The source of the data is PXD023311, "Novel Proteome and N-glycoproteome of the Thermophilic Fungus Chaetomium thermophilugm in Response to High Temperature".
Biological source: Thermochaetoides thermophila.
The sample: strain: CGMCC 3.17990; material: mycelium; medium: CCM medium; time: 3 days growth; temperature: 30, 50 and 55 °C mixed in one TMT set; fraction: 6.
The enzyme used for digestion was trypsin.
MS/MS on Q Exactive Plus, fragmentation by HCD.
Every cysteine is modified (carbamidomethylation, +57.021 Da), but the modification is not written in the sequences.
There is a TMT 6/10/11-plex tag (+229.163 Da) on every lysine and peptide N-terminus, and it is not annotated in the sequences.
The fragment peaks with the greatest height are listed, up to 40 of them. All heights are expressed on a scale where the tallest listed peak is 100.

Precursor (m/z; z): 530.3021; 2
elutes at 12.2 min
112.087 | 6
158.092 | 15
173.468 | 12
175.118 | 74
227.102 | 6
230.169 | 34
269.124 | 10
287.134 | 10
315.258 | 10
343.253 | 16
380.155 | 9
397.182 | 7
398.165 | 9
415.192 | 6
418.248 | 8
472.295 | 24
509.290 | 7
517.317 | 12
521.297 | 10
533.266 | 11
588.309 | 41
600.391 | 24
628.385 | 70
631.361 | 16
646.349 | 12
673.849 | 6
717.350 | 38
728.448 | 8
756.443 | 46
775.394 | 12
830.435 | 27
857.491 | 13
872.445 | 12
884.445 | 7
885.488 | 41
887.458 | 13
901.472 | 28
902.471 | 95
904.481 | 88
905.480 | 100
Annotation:
mz,ion
175.118,y1
628.385,b4
756.443,b5
885.488,b6
588.309,y5
717.350,y6
230.169,intact tag
472.295,b2
600.391,a4
343.253,b1
158.092,y1-NH3
857.491,a6
315.258,a1
521.297,p-H2O++
287.134,y2-NH3
728.448,a5
112.087,imm. R-NH3
415.192,y3-NH3
Peptide call: LEGVQER
Confidence: secure
Not ruled out: -
PTMs: only the fixed ones
Bond coverage: 5 of 6
Protein: argininosuccinate lyase (CTHT_0047460, G0S9W9)
Location: 194-200
Protein's organism: Chaetomium thermophilum
Order not shown by the fragments: G3-V4